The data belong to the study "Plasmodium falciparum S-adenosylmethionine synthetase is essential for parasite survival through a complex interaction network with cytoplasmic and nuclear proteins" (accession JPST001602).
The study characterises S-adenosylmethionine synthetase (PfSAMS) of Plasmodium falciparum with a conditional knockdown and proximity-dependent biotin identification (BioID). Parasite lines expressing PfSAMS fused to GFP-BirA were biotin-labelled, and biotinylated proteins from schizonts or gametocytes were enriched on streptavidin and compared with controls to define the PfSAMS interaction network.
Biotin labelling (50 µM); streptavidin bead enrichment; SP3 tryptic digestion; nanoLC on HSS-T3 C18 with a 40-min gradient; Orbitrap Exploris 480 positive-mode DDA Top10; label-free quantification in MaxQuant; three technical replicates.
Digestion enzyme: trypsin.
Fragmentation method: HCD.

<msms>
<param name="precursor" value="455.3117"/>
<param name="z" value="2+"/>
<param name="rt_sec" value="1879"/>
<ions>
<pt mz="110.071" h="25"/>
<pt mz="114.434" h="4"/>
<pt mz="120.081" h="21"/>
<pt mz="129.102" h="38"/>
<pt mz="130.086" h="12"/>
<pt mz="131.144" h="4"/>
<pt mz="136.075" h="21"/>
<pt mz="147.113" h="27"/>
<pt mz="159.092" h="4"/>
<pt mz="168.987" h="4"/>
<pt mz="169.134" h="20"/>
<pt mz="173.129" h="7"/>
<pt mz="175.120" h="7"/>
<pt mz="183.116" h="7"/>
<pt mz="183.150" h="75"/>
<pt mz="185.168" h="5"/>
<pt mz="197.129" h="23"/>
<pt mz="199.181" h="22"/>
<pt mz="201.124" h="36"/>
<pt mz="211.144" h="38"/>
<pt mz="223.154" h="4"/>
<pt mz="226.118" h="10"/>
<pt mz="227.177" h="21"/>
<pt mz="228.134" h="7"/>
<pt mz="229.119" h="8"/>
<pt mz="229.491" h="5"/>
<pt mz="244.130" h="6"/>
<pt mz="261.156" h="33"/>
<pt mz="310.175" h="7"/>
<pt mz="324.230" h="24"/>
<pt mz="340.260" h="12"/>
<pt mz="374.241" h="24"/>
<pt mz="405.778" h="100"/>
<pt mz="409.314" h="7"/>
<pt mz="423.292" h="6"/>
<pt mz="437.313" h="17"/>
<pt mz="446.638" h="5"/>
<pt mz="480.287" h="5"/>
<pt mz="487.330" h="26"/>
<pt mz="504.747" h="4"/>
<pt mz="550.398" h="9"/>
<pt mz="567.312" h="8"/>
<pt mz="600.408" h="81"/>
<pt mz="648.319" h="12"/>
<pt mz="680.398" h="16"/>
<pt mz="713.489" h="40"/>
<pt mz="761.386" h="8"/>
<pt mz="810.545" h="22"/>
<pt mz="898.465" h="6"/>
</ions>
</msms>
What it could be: {"VPILIINK": "99%"}
Modifications: none | Molecular formula: C44H80N10O10 | Monoisotopic mass: 908.6059 Da | Precursor error: +3.2 ppm | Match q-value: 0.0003 | Measured neutral mass: 908.609 Da
Annotated peaks:
129.102: y1-H2O
130.086: y1-NH3
147.113: y1
169.134: a2
183.150: PI-CO internal
197.129: b2
199.181: IL-CO internal
211.144: PI internal
227.177: IL internal
228.134: IN internal
244.130: y2-NH3
261.156: y2
324.230: PIL internal
340.260: ILI internal
374.241: y3
405.778: y7²⁺
423.292: b4
437.313: PILI internal
487.330: y4
550.398: PILII internal
600.408: y5
713.489: y6
810.545: y7